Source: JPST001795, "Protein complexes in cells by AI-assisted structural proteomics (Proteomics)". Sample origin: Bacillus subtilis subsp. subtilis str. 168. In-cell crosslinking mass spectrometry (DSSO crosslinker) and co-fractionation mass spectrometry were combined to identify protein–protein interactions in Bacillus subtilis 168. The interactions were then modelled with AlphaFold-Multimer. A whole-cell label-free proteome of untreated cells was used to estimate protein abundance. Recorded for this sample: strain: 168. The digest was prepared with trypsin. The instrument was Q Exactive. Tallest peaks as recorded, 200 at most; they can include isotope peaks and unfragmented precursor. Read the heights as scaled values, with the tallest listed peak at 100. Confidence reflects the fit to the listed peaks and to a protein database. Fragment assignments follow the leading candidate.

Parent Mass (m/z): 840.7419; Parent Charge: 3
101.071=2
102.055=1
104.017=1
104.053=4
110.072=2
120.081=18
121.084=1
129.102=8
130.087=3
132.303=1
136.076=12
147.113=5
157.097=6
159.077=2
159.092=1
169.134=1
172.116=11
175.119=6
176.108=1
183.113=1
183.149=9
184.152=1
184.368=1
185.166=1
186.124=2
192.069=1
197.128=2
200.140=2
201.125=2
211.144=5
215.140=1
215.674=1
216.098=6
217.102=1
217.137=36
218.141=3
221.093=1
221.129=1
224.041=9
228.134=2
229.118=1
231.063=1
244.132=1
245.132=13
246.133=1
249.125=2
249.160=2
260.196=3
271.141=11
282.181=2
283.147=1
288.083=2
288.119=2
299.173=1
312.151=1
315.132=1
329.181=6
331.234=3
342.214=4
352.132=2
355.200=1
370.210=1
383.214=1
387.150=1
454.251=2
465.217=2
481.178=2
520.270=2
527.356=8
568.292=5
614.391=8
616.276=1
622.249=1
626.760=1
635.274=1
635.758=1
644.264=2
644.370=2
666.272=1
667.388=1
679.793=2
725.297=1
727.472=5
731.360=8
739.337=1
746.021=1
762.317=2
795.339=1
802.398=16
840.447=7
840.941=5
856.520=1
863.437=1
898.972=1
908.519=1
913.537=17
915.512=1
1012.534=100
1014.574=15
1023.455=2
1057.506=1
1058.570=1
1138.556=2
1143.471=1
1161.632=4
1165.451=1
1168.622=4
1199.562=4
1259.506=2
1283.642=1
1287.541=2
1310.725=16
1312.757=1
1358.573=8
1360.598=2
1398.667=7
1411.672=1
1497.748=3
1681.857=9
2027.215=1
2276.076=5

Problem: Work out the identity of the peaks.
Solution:
- imm(E), 102.055
- imm(M), 104.053
- imm(H), 110.072
- internal-GV-28, 129.102
- imm(Y), 136.076
- internal-GV, 157.097
- internal-VP-28, 169.134
- y1, 175.119
- internal-PI-28, 183.149
- internal-PI-28 13C, 184.152
- internal-VP, 197.128
- internal-NL-28, 200.140
- internal-PI, 211.144
- a2, 217.137
- a2 13C, 218.141
- internal-YG, 221.093
- internal-NL, 228.134
- internal-DD, 231.063
- b2, 245.132
- b2 13C, 246.133
- internal-PIA, 282.181
- internal-DDG, 288.083
- internal-ANL, 299.173
- internal-EAN, 315.132
- internal-YGM, 352.132
- y3, 383.214
- internal-VDDG, 387.150
- y4, 454.251
- b4, 465.217
- internal-YGME, 481.178
- y5, 568.292
- b6, 725.297
- y6, 731.360
- y7, 802.398
- y9, 1012.534
- b9, 1023.455
- y21(2+), 1138.556
- y11, 1168.622
- y12, 1283.642
- y13, 1398.667
- y14, 1497.748
- y21, 2276.076

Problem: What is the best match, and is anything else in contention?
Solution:
1) MIYGMEANLVDDGVPIAYNAAHR, 99%

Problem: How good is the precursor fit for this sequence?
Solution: The calculated m/z comes out at 840.7385, for an error of +4.0 ppm.

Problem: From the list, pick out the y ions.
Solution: y1, y3, y4, y5, y6, y7, y9, y11, y12, y13, y14 and y21.

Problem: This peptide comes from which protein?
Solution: DNA polymerase III PolC-type (polC, P13267), residues 392 to 414.

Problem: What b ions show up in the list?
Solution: b2, b4, b6 and b9.